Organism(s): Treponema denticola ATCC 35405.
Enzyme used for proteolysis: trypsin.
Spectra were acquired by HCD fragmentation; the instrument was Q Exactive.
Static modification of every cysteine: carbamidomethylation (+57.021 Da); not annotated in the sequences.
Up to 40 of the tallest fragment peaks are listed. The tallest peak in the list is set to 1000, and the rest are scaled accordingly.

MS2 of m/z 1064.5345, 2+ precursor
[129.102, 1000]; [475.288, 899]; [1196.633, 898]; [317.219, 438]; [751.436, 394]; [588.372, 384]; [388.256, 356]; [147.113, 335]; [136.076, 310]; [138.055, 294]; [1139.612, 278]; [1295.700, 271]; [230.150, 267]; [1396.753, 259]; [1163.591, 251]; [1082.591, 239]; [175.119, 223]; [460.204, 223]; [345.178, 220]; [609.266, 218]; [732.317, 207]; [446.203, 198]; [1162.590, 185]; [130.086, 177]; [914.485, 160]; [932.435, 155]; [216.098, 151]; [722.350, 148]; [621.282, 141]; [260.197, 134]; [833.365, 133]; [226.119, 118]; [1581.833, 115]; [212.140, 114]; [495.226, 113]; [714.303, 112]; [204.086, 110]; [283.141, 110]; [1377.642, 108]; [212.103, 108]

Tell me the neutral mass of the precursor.
Applying (m/z − 1.00728) × 2 yields 2127.054 Da.

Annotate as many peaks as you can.
147.113 y1 +K, 260.197 y2 +L, 317.219 y3 +G, 388.256 y4 +A, 475.288 y5 +S, 588.372 y6 +I, 751.436 y7 +Y, 1082.591 y10 +PAY, 1139.612 y11 +G, 1196.633 y12 +G, 1295.700 y13 +V, 1396.753 y14 +T, 1581.833 y16 +GQ, 230.150 b2 +TK, 345.178 b3 +D, 460.204 b4 +D, 732.317 b7 +SGQ, 833.365 b8 +T, 932.435 b9 +V, 495.226 b10++ +G, 1377.642 b14, 129.102 y1-H2O, 130.086 y1-NH3, 212.140 b2-H2O, 714.303 b7-H2O, 212.103 internal GGP, 216.098 internal SAG, 226.119 internal GPA, 283.141 internal GGPA, 136.076 imm(Y)

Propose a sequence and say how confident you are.
  TKDDSGQTVGGPAYYISAGLK 0.99

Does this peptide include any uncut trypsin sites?
The chain stayed uncut after K2, which makes 1.

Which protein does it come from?
Amino acid carrier family protein (TDE_1259, Q73N96), residues 131 to 151.